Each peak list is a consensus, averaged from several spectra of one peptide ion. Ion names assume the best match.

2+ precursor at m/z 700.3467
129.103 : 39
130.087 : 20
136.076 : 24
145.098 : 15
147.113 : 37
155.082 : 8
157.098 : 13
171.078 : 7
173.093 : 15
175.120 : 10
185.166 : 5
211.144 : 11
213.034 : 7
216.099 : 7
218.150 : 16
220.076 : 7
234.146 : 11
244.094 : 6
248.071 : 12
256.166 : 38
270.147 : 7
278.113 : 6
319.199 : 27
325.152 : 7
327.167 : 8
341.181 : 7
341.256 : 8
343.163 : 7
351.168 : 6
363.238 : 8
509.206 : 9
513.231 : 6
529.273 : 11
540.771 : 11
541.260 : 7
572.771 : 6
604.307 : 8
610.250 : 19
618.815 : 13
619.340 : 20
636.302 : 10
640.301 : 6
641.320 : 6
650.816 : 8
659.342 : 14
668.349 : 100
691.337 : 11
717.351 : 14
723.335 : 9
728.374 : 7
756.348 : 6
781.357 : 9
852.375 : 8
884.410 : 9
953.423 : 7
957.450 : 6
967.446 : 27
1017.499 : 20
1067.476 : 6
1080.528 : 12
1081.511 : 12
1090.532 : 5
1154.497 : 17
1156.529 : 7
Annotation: 147.11: y1, 218.15: y2, 319.20: y3, 619.34: y6, 756.35: y7, 884.41: y8, 572.77: y10++, 650.82: y12++, 157.10: b2, 256.17: b3, 781.36: b7, 1081.51: b10, 541.26: b10++, 130.09: y1-NH3, 967.45: y9-CH4SO, 1080.53: y10-CH4SO, 540.77: y10-CH4SO++, 618.82: y12-CH4SO++, 717.35: b7-CH4SO, 1017.50: b10-CH4SO, 129.10: a2, 668.35: prec-CH4SO++, 691.34: prec-H2O++
Rank 1: VGVIM(+15.99)QDKGDTAK and a sodium ion in place of a proton (+21.982 Da), position not fixed by the fragments (prob. 99%)
Protein: Cell division coordinator CpoB (cpoB, P45955)
Protein positions: 223-235
Organism: Escherichia coli

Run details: The material is from Escherichia coli. Frag. method: HCD.